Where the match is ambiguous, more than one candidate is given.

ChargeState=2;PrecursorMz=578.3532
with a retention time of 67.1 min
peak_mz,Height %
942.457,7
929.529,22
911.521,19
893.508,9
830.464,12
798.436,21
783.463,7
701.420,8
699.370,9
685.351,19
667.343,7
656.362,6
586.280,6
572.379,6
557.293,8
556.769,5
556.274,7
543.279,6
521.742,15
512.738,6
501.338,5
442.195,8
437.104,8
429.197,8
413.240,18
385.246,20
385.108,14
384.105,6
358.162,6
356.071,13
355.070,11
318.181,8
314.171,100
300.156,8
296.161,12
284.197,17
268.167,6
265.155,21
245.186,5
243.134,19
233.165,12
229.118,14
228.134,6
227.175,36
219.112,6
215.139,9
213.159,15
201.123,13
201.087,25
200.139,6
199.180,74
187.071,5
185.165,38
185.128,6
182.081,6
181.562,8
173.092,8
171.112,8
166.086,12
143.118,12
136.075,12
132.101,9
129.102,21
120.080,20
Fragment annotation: 132.101: y1 +L, 245.186: y2 +I, 501.338: y4 +KQ, 572.379: y5 +A, 701.420: y6 +E, 830.464: y7 +E, 929.529: y8 +V, 227.175: b2 +II, 783.463: b7, 911.521: b8 +Q, 893.508: b8-H2O, 199.180: a2, 358.162: internal VEE, 429.197: internal VEEA
Candidate sequences:
  IIVEEAKQIL	99%
PTMs: none
Theoretical neutral mass: 1154.6911 Da
Precursor error: +0.7 ppm
Share of listed intensity explained: 25%
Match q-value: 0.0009
Protein: Cofilin-2 (CFL2, Q9Y281)
Position in protein: 47-56
Neutral mass: 1154.692 Da
Specificity: one end was not made by the enzyme

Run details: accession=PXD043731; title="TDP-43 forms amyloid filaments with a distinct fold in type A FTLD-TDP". Derived from Homo sapiens. Proteolytic enzyme: chymotrypsin. The fragmentation method was HCD, and the measurements were made on Orbitrap Eclipse.